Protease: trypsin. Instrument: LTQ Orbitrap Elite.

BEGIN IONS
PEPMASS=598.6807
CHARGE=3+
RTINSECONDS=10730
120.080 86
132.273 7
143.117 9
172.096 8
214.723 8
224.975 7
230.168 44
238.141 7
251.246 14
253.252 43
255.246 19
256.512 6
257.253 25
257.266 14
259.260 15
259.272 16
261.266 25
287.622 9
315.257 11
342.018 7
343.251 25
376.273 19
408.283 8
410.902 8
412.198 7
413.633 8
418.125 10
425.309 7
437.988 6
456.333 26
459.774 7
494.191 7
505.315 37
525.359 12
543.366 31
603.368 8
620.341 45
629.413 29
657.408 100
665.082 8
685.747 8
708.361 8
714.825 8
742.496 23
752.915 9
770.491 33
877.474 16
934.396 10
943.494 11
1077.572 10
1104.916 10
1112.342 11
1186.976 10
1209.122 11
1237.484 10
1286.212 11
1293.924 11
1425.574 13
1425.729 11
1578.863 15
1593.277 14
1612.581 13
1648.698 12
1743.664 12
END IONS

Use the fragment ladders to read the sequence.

Precursor record: m/z 598.6807 | charge 3+ | neutral mass 1793.020 Da.

From the C-terminus, the y series, with water plus one proton (19.018) as its origin:
y1 376.273: +357.255 = K(+229.16)
y2 505.315: +129.042 = E
y3 620.341: +115.026 = D
y ion 877.474: +257.133 = a gap that may be A + W, or R + T (this step gives no order)
Interval from the last y ion to the full peptide (MH+): 916.55 = a gap, left open

Here is the b series, read from the N-terminus and starting from a proton (1.007):
b1 343.251: +342.244 = L/I with the terminal +229.16
b2 456.333: +113.082 = L/I
b3 543.366: +87.033 = S
b4 657.408: +114.042 = N
b5 770.491: +113.083 = L/I

Joining the ladders at b 770.491 and y 877.474: 147.07 = F

The steps fix (tmt)-LLSNLF[257.133]DEK(tmt), where a mass stands for residues that they leave open. Read L as L or I.

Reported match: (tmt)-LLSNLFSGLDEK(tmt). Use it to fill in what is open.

The gap of 257.133 is SGL, calculated 257.138.
The whole peptide comes to 1793.034 Da, against 1793.020 measured.

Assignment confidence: 99%
Matched peaks:
- 120.080: imm F
- 230.168: cleaved tag
- 315.257: a1
- 343.251: b1
- 376.273: y1
- 456.333: b2
- 505.315: y2
- 525.359: b3-H2O
- 543.366: b3
- 620.341: y3
- 629.413: a4
- 657.408: b4
- 742.496: a5
- 770.491: b5
- 877.474: y6